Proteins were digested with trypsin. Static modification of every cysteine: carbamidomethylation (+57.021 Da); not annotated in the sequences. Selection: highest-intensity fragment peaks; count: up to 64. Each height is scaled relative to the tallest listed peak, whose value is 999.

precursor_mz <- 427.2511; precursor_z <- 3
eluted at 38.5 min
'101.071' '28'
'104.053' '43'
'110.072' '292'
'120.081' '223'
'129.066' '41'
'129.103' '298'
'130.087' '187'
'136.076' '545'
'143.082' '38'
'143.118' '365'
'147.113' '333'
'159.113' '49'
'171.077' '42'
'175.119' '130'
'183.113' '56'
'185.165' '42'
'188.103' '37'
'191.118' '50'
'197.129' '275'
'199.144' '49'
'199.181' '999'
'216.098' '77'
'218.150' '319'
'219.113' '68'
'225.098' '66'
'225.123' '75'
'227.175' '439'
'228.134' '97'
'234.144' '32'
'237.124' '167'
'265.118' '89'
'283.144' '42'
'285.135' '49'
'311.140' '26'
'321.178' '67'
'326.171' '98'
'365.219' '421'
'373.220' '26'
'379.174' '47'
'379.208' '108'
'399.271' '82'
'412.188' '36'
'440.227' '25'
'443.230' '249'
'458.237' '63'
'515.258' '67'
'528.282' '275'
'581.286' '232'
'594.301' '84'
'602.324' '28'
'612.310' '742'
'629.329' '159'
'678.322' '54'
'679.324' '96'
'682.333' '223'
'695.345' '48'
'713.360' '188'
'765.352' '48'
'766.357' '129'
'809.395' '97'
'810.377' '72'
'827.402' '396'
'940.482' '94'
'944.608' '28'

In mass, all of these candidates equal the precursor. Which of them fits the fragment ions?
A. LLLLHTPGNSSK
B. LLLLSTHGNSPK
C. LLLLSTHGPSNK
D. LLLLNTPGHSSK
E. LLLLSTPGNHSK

D fits best. Matching b and y ions: 6 for A, 4 for B, 4 for C, 10 for D and 5 for E.

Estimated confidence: almost certain
Assigned peaks: 147.113 [y1], 234.144 [y2], 321.178 [y3], 458.237 [y4], 515.258 [y5], 612.310 [y6], 713.360 [y7], 827.402 [y8], 940.482 [y9], 227.175 [b2], 129.103 [y1-H2O], 130.087 [y1-NH3], 440.227 [y4-H2O], 594.301 [y6-H2O], 695.345 [y7-H2O], 809.395 [y8-H2O], 810.377 [y8-NH3], 199.181 [a2], 188.103 [int NT-CO], 216.098 [int NT], 225.098 [int HS], 228.134 [int LN], 379.174 [int PGHS], 110.072 [immonium H]